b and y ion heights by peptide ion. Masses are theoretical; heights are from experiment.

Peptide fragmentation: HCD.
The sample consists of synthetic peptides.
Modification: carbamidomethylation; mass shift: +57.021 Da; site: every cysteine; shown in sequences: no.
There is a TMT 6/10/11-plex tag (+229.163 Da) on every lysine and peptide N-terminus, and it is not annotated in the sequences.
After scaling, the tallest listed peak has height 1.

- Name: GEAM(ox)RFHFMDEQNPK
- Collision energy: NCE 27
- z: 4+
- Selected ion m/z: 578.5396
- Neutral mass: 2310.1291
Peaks
237.168 / 0.420 (y2²⁺)
294.189 / 0.050 (y3²⁺)
358.219 / 0.010 (y4²⁺)
376.276 / 0.180 (y1)
416.234 / 0.010 (b2)
451.553 / 0.040 (b9³⁺)
469.242 / 0.020 (b6²⁺)
473.328 / 1.000 (y2)
489.895 / 0.250 (b10³⁺)
532.909 / 0.180 (b11³⁺)
537.771 / 0.030 (b7²⁺)
559.951 / 0.010 (y11³⁺)
575.596 / 0.310 (b12³⁺)
587.371 / 0.160 (y3)
611.305 / 0.030 (b8²⁺)
613.610 / 0.240 (b13³⁺)
676.826 / 0.070 (b9²⁺)
715.430 / 0.030 (y4)
734.339 / 0.140 (b10²⁺)
798.860 / 0.220 (b11²⁺)
839.422 / 0.020 (y11²⁺)
862.890 / 0.210 (b12²⁺)
919.911 / 0.100 (b13²⁺)
$$$$

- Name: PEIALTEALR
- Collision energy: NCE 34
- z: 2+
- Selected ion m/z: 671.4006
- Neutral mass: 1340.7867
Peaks
175.119 / 1.000 (y1)
288.203 / 0.050 (y2)
327.223 / 0.010 (b1)
359.240 / 0.650 (y3)
456.266 / 0.580 (b2)
488.283 / 0.040 (y4)
569.350 / 0.290 (b3)
589.330 / 0.080 (y5)
640.387 / 0.370 (b4)
702.414 / 0.110 (y6)
753.471 / 0.270 (b5)
773.452 / 0.240 (y7)
854.518 / 0.140 (b6)
886.536 / 0.240 (y8)
983.561 / 0.260 (b7)
1015.578 / 0.060 (y9)
1054.598 / 0.270 (b8)
1167.682 / 0.180 (b9)
$$$$

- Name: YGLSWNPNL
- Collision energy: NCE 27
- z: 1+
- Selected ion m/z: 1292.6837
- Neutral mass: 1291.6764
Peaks
343.198 / 0.240 (y3)
393.234 / 0.160 (b1)
450.255 / 0.140 (b2)
457.241 / 0.080 (y4)
563.339 / 0.370 (b3)
650.371 / 0.480 (b4)
836.450 / 0.380 (b5)
950.493 / 1.000 (b6)
1047.546 / 0.040 (b7)
1161.589 / 0.040 (b8)
$$$$